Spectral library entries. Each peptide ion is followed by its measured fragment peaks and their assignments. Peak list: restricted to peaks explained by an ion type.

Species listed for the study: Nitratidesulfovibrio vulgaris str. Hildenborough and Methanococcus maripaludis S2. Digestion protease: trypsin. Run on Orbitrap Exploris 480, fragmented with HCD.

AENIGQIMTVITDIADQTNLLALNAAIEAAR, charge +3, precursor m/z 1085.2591
175.120,1274[y1]  200.140,817[internal NI-CO]  201.088,590[b2]  228.135,749[internal NI]  244.094,648[internal EN]
246.157,991[y2]  299.174,785[internal IGQ]  315.131,3498[b3]  317.195,1544[y3]  330.166,651[internal ITD]
400.222,1402[a4]  428.216,1639[b4]  446.238,3574[y4]  485.233,669[b5]  559.325,2015[y5]
596.268,1278[b6-NH3]  613.297,2475[b6]  630.359,3159[y6]  701.398,2785[y7]  709.355,2258[b7-NH3]
726.384,3305[b7]  815.442,7411[y8]  840.405,1067[b8-NH3]  857.429,1661[b8]  911.497,544[y9-NH3]
928.526,6952[y9]  958.478,1319[b9]  999.563,9999[y10]  1039.532,2047[b10-H2O]  1040.525,2394[b10-NH3]
1057.542,1673[b10]  1112.647,7509[y11]  1153.591,649[b11-NH3]  1170.634,1102[b11]  1225.726,1637[y12]
1339.774,1960[y13]  1440.828,1230[y14]  1441.823,1468[y14 M+1]
Reliability: 0.90

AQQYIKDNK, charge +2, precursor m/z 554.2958
101.071,2803[imm(Q)]  129.103,5844[y1-H2O]  130.087,1158[y1-NH3]  147.113,2284[y1]  172.108,948[a2]
183.077,5904[b2-NH3]  200.104,9999[b2]  244.130,1315[y2-NH3]  261.157,8500[y2]  264.134,648[internal QY-CO]
292.131,988[internal QY]  311.134,1080[b3-NH3]  328.163,3506[b3]  376.185,3555[y3]  445.742,2145[y7-H2O²⁺]
446.237,3071[y7-NH3²⁺]  454.747,1773[y7²⁺]  463.235,772[a4]  486.269,1005[y4-H2O]  487.255,1776[y4-NH3]
491.226,2044[b4]  504.280,5849[y4]  509.771,2596[y8-H2O²⁺]  510.266,4657[y8-NH3²⁺]  518.775,1382[y8²⁺]
545.780,1089[p-NH3²⁺]  600.343,943[y5-NH3]  604.314,733[b5]  617.365,5168[y5]  780.429,8663[y6]
847.434,4087[b7]  890.478,2800[y7-H2O]  891.464,8055[y7-NH3]  908.487,9516[y7]  1019.525,682[y8-NH3]
Reliability: 0.99

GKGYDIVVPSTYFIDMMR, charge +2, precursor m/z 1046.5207
120.081,346[imm(F)]  136.076,467[imm(Y)]  169.098,194[b2-NH3]  175.120,568[y1]  186.124,683[b2]
201.125,173[internal DI-CO]  225.135,204[b3-H2O]  229.120,164[internal DI]  243.145,172[b3]  336.120,818[internal GYD]
378.217,482[a4]  406.210,481[b4]  437.202,1190[y3]  449.204,801[internal GYDI]  503.229,470[b5-H2O]
521.237,1488[b5]  552.226,187[y4]  606.328,758[a6]  616.311,395[b6-H2O]  634.323,1733[b6]
705.395,849[a7]  715.384,332[b7-H2O]  733.391,2290[b7]  804.466,635[a8]  812.383,266[y6]
814.453,306[b8-H2O]  832.460,2749[b8]  975.446,245[y7]  1163.530,337[y9]  1243.564,322[y10-NH3]
1260.582,9999[y10]  1359.651,3056[y11]  1458.721,2236[y12]  1571.809,584[y13]
Reliability: 0.99

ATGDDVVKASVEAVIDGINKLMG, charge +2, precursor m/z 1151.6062
243.146,5554[internal NK]  356.230,2109[internal INK]  389.131,1295[internal TGDD]  413.251,1241[internal GINK]  442.154,1979[b5-H2O]
448.259,3625[y4]  460.166,2562[b5]  531.242,2445[a6]  541.226,3941[b6-H2O]  559.237,6343[b6]
562.304,4659[y5]  622.312,2031[b13²⁺]  630.309,2036[a7]  640.294,3846[b7-H2O]  658.299,4740[b7]
671.847,1537[b14²⁺]  732.409,7744[y7]  786.400,2779[b8]  814.413,1352[b17²⁺]  839.426,1654[b9-H2O]
847.438,3819[y8]  857.438,7716[b9]  944.470,2963[b10]  960.522,3921[y9]  983.522,1339[b20-NH3²⁺]
1025.530,2490[b11-H2O]  1039.567,3398[b21-H2O²⁺]  1040.061,5093[b21-NH3²⁺]  1043.540,2399[b11]  1048.574,9999[b21²⁺]
1059.588,1448[y10]  1105.579,1288[b22-NH3²⁺]  1114.095,4651[b22²⁺]  1114.587,6963[b22²⁺ M+1]  1130.622,2251[y11]
1142.610,2556[p-H2O²⁺]  1143.098,5752[p-NH3²⁺]  1172.583,2532[b12]  1243.624,2939[b13]  1259.669,2198[y12]
1342.686,5036[b14]  1445.775,3176[y14]  1455.775,3060[b15]  1516.808,3844[y15]  1570.809,4809[b16]
1644.910,2672[y16]  1740.902,1603[b18]  1741.897,1988[b18 M+1]
Reliability: 0.99

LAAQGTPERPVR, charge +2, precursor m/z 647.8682
101.071,1107[imm(Q)]  112.088,972[imm(R-NH3)]  157.134,1483[a2]  175.120,9576[y1]  185.129,4264[b2]
200.104,1142[internal AQ]  256.168,1407[b3]  368.707,735[y6-NH3²⁺]  371.241,4264[y3]  377.226,564[y6²⁺]
384.225,878[b4]  427.746,659[y7²⁺]  456.259,915[y8²⁺]  502.764,1045[b10-NH3²⁺]  510.320,1016[y4-NH3]
511.774,920[y9-NH3²⁺]  520.289,1375[y9²⁺]  524.280,967[b6-H2O]  527.343,3836[y4]  542.294,1010[b6]
555.806,3032[y10²⁺]  579.323,758[internal PERPV]  591.324,3546[y11²⁺]  638.859,6571[p-H2O²⁺]  639.356,9999[b7]
736.414,7274[y6-NH3]  753.440,1910[y6]  768.396,971[b8]  837.462,1140[y7-NH3]  894.485,4569[y8-NH3]
911.514,2077[y8]  924.485,2671[b9]  1022.533,1777[y9-NH3]  1039.574,1052[y9]  1110.607,611[y10]
1120.617,4417[b11]  1164.605,893[y11-NH3]
Reliability: 0.99

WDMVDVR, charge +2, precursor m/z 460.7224
104.053,1374[imm(M)]  158.093,3032[y1-NH3]  159.092,6606[imm(W)]  175.120,1863[y1]  274.122,497[a2]
274.188,9999[y2]  302.115,1664[b2]  452.206,4106[p-NH3²⁺]  488.286,1642[y4]  619.326,5087[y5]
734.353,6791[y6]
Reliability: 0.99